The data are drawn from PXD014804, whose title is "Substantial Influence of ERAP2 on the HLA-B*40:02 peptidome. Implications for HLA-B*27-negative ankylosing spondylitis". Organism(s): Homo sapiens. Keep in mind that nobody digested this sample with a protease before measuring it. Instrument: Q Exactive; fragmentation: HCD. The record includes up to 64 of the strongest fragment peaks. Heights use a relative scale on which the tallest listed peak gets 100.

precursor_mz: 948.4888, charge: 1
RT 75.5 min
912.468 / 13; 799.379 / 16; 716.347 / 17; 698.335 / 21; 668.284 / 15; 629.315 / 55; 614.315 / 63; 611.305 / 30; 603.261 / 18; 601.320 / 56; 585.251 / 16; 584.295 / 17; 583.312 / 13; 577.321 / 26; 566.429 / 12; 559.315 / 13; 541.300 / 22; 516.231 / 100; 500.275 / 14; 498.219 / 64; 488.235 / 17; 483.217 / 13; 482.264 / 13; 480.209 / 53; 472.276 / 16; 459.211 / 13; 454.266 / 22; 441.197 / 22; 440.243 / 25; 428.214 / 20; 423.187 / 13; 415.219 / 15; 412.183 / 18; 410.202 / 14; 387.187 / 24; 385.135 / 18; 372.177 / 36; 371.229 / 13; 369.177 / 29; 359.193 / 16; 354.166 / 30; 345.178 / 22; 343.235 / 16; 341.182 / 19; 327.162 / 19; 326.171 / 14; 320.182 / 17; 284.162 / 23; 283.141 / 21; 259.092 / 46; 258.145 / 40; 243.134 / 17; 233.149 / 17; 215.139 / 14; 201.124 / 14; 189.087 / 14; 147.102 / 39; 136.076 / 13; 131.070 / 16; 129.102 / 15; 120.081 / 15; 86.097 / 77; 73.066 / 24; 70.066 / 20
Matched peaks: y2 +TL (233.149), y3 +S (320.182), y6 +SGL (577.321), b2 +EE (259.092), b3 +I (372.177), b4 +S (459.211), b5 +G (516.231), b6 +L (629.315), b7 +S (716.347), y2-H2O (215.139), y5-H2O (472.276), y6-H2O (559.315), b4-H2O (441.197), b5-H2O (498.219), b6-H2O (611.305), b7-H2O (698.335), b8-H2O (799.379), a5 (488.235), a6 (601.320), internal-ISG (258.145), internal-SGLS (345.178), internal-GLST (359.193), internal-ISGL (371.229), internal-EISG (387.187), imm(L/I) (86.097)
Sequence: EEISGLSTL (prob. 99%)
PTMs: none
Calculated monoisotopic mass: 947.4811 Da
Matched intensity: 50%
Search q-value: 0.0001
Protein match: Leucine-rich repeat-containing protein 49 (LRRC49, Q8IUZ0)
Taxon: Homo sapiens